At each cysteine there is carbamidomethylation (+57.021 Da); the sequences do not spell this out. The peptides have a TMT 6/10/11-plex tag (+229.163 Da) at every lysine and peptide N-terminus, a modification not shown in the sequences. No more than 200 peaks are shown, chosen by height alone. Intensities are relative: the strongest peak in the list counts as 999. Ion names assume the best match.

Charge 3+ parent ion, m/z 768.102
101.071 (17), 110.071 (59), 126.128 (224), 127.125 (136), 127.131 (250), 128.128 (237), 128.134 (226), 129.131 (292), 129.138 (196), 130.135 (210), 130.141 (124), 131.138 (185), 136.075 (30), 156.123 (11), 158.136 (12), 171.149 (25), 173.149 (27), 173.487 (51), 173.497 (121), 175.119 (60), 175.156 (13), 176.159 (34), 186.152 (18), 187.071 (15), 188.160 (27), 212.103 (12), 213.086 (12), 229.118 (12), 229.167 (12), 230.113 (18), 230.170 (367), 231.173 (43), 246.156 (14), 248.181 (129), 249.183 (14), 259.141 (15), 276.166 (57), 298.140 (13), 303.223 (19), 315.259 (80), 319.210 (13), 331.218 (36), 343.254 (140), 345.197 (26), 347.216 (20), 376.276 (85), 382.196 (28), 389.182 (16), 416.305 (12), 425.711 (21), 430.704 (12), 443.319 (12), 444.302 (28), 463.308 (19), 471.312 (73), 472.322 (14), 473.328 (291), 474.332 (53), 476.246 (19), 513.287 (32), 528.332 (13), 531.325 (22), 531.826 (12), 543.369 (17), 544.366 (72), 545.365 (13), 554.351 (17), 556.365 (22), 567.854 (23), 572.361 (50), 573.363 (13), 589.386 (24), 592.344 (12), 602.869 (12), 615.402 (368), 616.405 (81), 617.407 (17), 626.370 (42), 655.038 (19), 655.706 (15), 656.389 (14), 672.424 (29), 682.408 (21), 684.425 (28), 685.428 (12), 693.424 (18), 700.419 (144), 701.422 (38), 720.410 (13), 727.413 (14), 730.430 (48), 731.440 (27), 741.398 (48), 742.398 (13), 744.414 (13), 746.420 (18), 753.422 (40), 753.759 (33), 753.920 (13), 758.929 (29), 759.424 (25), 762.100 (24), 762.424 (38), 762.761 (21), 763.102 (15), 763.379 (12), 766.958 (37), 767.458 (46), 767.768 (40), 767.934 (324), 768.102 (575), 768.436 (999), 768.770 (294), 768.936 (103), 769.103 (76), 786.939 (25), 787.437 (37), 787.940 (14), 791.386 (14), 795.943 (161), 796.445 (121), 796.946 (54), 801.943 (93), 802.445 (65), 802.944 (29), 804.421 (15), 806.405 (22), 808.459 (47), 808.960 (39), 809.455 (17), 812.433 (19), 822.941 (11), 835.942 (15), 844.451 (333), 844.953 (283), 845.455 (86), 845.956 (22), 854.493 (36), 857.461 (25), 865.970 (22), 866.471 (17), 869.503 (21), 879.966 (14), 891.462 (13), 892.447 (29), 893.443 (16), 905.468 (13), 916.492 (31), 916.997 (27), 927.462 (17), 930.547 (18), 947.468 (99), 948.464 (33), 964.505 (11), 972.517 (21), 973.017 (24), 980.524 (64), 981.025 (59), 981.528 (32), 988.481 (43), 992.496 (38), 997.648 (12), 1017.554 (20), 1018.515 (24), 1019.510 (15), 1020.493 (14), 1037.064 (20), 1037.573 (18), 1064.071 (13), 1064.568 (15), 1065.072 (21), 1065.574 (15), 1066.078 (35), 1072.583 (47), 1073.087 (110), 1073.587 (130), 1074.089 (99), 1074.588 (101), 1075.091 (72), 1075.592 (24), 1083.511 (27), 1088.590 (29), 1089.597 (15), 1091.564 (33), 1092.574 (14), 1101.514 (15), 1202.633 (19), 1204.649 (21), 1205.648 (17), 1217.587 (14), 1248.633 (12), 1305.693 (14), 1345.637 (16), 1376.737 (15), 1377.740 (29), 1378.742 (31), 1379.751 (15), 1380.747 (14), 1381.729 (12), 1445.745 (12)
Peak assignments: y1+ at 376.276, y2+ at 473.328, y3+ at 544.366, y4+ at 615.402, y5+ at 730.430, y12++ at 753.422, y13++ at 801.943, y14++ at 865.970, y15++ at 916.492, y16++ at 980.524, b1+ at 343.254, b2+ at 471.312, b3+ at 572.361, b4+ at 700.419, b6+ at 854.493, b7+ at 1017.554, b8+ at 1088.590, b9+ at 1202.633, b12++ at 786.939, b13++ at 844.451, b14++ at 879.966, y6-NH3+ at 869.503, y12-H2O++ at 744.414, y14-NH3++ at 857.461, b3-H2O+ at 554.351, b4-H2O+ at 682.408, b13-NH3++ at 835.942, a1+ at 315.259, a2+ at 443.319, a4+ at 672.424, precursor-H2O+++ at 762.100, precursor-NH3+++ at 762.424, precursor+++ at 768.102, internal DA at 187.071, internal QT-H2O at 212.103, internal QT at 230.113, internal PGYA at 389.182, Imm-Q at 101.071, Imm-Y at 136.075, intact tag at 230.170, tag reporter at 126.128, tag reporter at 127.125, tag reporter at 127.131, tag reporter at 128.128, tag reporter at 128.134, tag reporter at 129.131, tag reporter at 129.138, tag reporter at 130.135, tag reporter at 130.141, tag reporter at 131.138, intact tag isotope at 231.173, y2+ isotope at 474.332, y3+ isotope at 545.365, b3+ isotope at 573.363, y4+ isotope at 616.405, y4+ 2nd isotope at 617.407, b4+ isotope at 701.422, y5+ isotope at 731.440, y12++ isotope at 753.920, precursor-NH3+++ isotope at 762.761, precursor-NH3+++ 2nd isotope at 763.102, precursor+++ isotope at 768.436, precursor+++ 2nd isotope at 768.770, precursor+++ 3rd isotope at 769.103, b12++ isotope at 787.437, b12++ 2nd isotope at 787.940, y13++ isotope at 802.445, y13++ 2nd isotope at 802.944, b13++ isotope at 844.953, b13++ 2nd isotope at 845.455, b13++ 3rd isotope at 845.956, y14++ isotope at 866.471, y15++ isotope at 916.997, y16++ isotope at 981.025, y16++ 2nd isotope at 981.528, b8+ isotope at 1089.597
Possible identities:
#1 IQTQPGYANTLRDAAPK (99%)
Calculated mass: 2301.2847 Da
Intensity explained: 66%
Residues whose order the peaks leave open: T10-R12

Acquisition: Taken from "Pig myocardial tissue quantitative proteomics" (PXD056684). The specimen is from Sus scrofa domesticus. Experimental condition: strain: Large White; material: myocardial tissue. Digestion protease: trypsin. For these measurements the instrument was Orbitrap Fusion and fragmentation was done by HCD.